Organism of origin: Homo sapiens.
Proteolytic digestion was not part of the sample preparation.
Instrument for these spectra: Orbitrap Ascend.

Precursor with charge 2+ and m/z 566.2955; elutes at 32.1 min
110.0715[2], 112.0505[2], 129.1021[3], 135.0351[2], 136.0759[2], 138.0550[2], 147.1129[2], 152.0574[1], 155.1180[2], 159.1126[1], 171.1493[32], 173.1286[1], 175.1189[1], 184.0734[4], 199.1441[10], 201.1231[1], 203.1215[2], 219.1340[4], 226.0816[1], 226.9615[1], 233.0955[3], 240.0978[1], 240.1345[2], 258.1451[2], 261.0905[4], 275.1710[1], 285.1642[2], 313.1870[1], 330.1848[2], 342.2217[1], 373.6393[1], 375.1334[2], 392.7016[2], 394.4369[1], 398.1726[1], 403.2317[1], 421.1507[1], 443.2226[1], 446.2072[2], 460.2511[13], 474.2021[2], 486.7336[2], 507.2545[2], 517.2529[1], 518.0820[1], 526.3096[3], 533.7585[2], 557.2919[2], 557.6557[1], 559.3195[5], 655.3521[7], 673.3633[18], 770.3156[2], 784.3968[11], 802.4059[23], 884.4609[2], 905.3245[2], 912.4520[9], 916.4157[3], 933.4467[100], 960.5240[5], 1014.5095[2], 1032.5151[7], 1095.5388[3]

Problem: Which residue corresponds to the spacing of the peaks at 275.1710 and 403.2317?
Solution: The separation is 128.0607, consistent with glutamine (Q) at residue mass 128.0586.

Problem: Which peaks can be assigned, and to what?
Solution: 129.1021 (y1-18) | 147.1129 (y1) | 171.1493 (a2) | 199.1441 (b2) | 233.0955 (internal-ME-28) | 258.1451 (y2-17) | 261.0905 (internal-ME) | 275.1710 (y2) | 330.1848 (b3) | 375.1334 (internal-MEN) | 392.7016 (y7-18^2) | 403.2317 (y3) | 443.2226 (y4-17) | 460.2511 (y4) | 474.2021 (internal-VMEN) | 557.2919 (precursor-18^2) | 559.3195 (y5) | 673.3633 (y6) | 784.3968 (y7-18) | 802.4059 (y7) | 916.4157 (y8-17) | 933.4467 (y8) | 1014.5095 (y9-18) | 1032.5151 (y9)

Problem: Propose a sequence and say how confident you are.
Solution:
1. VVMENVGQQK (0.99)

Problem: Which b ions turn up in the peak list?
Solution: b2 and b3.

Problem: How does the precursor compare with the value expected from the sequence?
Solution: Computed m/z 566.2950, giving +0.9 ppm error.

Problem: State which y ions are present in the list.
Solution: y1, y2, y3, y4, y5, y6, y7, y8 and y9.